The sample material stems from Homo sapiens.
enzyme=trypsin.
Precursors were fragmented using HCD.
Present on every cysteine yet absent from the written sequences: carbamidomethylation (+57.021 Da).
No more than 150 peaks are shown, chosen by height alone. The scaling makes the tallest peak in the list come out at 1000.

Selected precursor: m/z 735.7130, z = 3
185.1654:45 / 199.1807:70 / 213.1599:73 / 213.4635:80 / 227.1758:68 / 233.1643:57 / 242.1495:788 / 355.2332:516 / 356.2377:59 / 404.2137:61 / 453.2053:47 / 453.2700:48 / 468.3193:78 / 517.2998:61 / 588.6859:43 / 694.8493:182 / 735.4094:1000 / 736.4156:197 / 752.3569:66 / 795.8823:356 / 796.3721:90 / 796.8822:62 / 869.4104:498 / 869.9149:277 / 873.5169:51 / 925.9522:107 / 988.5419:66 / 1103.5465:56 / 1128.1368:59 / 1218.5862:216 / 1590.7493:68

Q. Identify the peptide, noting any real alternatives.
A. (carb)-VVLLFSDGLDDDVEKLEQK
P(correct): 0.99

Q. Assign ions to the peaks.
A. 185.1654 -> int VL-CO, 199.1807 -> int LL-CO, 213.1599 -> int VL, 227.1758 -> int LL, 242.1495 -> b2+, 355.2332 -> b3+, 356.2377 -> b3+ isotope, 404.2137 -> y3+, 468.3193 -> b4+, 517.2998 -> y4+, 694.8493 -> y12++, 752.3569 -> y13++, 795.8823 -> y14++, 869.4104 -> y15++, 869.9149 -> y15++ isotope, 873.5169 -> y7+, 925.9522 -> y16++, 988.5419 -> y8+, 1103.5465 -> y9+, 1218.5862 -> y10+, 1590.7493 -> y14+

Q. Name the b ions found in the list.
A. b2, b3 and b4.

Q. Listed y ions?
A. y3, y4, y7, y8, y9, y10, y12, y13, y14, y15 and y16.

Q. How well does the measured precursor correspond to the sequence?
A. Calculated m/z: 735.7144; error: -1.8 ppm.

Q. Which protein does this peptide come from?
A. Collagen alpha-6(VI) chain (COL6A6, A6NMZ7), residues 1298 to 1316.